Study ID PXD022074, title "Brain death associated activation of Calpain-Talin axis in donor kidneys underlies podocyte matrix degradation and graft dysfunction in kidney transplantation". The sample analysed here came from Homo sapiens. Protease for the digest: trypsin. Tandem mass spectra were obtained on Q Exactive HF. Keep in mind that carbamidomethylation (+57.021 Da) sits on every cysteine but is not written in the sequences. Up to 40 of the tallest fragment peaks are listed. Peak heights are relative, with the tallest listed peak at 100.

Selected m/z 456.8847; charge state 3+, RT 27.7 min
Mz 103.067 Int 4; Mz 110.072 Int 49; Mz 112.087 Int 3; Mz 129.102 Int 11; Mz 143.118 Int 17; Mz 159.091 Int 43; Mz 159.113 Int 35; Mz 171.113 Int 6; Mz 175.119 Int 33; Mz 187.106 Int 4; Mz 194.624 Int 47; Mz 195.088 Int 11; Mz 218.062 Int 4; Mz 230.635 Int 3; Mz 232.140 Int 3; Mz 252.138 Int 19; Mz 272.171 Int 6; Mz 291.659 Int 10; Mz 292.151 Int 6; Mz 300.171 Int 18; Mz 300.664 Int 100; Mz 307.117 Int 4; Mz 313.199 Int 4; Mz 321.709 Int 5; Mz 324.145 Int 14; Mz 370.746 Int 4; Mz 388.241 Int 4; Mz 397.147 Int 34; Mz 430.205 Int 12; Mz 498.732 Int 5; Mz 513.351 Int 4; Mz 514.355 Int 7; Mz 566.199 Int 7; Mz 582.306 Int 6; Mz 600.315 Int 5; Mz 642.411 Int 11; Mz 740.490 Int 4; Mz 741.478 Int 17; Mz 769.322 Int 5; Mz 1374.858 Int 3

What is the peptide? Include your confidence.
1. SVWHGSDPN[Deamidated]GRR, probability 0.99

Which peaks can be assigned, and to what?
y1 175.119, y3 388.241, y3^2 194.624, y4^2 252.138, y5 600.315, y5^2 300.664, y8^2 430.205, y9^2 498.732, b2 187.106, b7 769.322, y5-17^2 292.151, a2 159.113, internal HG 195.088, internal WH 324.145, internal HGSD 397.147, imm H 110.072, imm R-17 112.087, imm W 159.091

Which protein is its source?
Collagen alpha-1(XVIII) chain (COL18A1, P39060), residues 1689 to 1700.

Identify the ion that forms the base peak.
m/z 300.664 is labelled y5^2, which refers to the last 5 residues (PNGRR), charge 2+.